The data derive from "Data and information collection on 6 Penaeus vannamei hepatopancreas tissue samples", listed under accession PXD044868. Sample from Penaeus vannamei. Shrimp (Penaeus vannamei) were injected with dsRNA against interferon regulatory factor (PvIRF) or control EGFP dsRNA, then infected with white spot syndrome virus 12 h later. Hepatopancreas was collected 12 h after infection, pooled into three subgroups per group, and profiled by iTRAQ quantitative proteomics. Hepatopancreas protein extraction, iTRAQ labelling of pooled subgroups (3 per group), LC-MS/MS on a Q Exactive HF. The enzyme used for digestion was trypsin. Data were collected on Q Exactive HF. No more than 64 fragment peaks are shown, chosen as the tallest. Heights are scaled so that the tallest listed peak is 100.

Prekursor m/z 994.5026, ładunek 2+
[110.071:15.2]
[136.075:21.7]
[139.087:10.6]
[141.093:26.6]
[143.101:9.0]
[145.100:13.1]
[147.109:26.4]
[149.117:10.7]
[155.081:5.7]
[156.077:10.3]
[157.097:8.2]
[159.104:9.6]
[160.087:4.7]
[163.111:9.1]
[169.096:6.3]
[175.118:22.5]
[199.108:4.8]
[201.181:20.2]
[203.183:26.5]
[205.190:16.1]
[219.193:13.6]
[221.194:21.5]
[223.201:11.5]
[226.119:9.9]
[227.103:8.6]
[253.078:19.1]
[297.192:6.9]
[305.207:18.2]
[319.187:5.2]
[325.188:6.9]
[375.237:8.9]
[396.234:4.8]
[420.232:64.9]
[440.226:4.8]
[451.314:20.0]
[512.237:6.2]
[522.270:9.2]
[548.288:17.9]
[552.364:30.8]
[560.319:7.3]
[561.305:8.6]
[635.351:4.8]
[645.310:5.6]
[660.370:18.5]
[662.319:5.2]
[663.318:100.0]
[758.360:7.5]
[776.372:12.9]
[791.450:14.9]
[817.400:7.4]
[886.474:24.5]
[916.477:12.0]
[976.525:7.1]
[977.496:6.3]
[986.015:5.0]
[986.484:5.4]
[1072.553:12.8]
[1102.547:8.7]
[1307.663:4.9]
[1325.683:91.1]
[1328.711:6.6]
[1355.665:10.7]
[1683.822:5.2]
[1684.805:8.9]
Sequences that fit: {"(itraq8)-DQDPGVWPEVGEISR": 0.99}
Elemental formula: C80[13C]7H134N23[15N]O29; Calculated monoisotopic mass: 1986.9954 Da; Intensity explained: 47%; Cleavages seen: 10 of 14; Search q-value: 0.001; Measured neutral mass: 1986.991 Da
Interpreted peaks: b3 at 663.318, y12 at 1325.683, b1 at 420.232, y8 at 886.474, y1 at 175.118, y6 at 660.370, b2 at 548.288, y14-17(2+) at 776.372, y9 at 1072.553, b6 at 916.477, y3 at 375.237, b7 at 1102.547, internal PE at 227.103, y5 at 561.305, internal GV at 157.097, b5 at 817.400, internal PEVGE at 512.237, internal PG at 155.081, b3-18 at 645.310, y12-18 at 1307.663, internal PE-28 at 199.108